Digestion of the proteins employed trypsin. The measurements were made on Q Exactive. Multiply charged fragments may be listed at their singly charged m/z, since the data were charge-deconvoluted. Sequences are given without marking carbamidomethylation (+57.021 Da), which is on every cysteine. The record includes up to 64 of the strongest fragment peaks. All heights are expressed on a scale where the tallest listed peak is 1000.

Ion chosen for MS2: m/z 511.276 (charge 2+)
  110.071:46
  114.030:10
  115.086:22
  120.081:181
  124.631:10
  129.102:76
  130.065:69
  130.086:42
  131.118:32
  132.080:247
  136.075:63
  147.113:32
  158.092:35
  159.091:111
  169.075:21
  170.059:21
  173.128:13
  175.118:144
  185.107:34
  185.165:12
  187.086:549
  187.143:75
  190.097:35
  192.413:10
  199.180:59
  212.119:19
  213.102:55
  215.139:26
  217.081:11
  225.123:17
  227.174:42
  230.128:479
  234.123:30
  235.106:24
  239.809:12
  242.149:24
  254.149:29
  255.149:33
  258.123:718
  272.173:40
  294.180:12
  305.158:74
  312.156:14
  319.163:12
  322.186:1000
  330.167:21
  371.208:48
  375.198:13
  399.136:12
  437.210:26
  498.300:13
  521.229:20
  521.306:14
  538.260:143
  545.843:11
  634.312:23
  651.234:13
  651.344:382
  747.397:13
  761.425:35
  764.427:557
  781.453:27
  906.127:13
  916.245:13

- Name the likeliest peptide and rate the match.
  AWLLTDFR
Certainty: firm, 99%
Runners-up: -

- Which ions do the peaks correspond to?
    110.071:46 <?>
  114.030:10 <?>
  115.086:22 <?>
  120.081:181 <imm(F)>
  124.631:10 <?>
  129.102:76 <?>
  130.065:69 <?>
  130.086:42 <?>
  131.118:32 <?>
  132.080:247 <?>
  136.075:63 <?>
  147.113:32 <?>
  158.092:35 <y1-17>
  159.091:111 <imm(W)>
  169.075:21 <?>
  170.059:21 <?>
  173.128:13 <?>
  175.118:144 <y1>
  185.107:34 <?>
  185.165:12 <?>
  187.086:549 <?>
  187.143:75 <LT-28 internal>
  190.097:35 <?>
  192.413:10 <?>
  199.180:59 <LL-28 internal>
  212.119:19 <?>
  213.102:55 <?>
  215.139:26 <LT internal>
  217.081:11 <TD internal>
  225.123:17 <?>
  227.174:42 <LL internal>
  230.128:479 <a2>
  234.123:30 <?>
  235.106:24 <?>
  239.809:12 <?>
  242.149:24 <?>
  254.149:29 <?>
  255.149:33 <?>
  258.123:718 <b2>
  272.173:40 <?>
  294.180:12 <?>
  305.158:74 <y2-17>
  312.156:14 <LTD-18 internal>
  319.163:12 <?>
  322.186:1000 <y2>
  330.167:21 <LTD internal>
  371.208:48 <b3>
  375.198:13 <?>
  399.136:12 <?>
  437.210:26 <y3>
  498.300:13 <?>
  521.229:20 <y4-17>
  521.306:14 <?>
  538.260:143 <y4>
  545.843:11 <?>
  634.312:23 <y5-17>
  651.234:13 <?>
  651.344:382 <y5>
  747.397:13 <y6-17>
  761.425:35 <?>
  764.427:557 <y6>
  781.453:27 <?>
  906.127:13 <?>
  916.245:13 <?>

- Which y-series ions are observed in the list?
  y1, y2, y3, y4, y5 and y6.

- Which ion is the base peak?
  The ion at m/z 322.186 is y2, corresponding to the last 2 residues (FR), charge 1+.

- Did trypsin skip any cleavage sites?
  None were missed.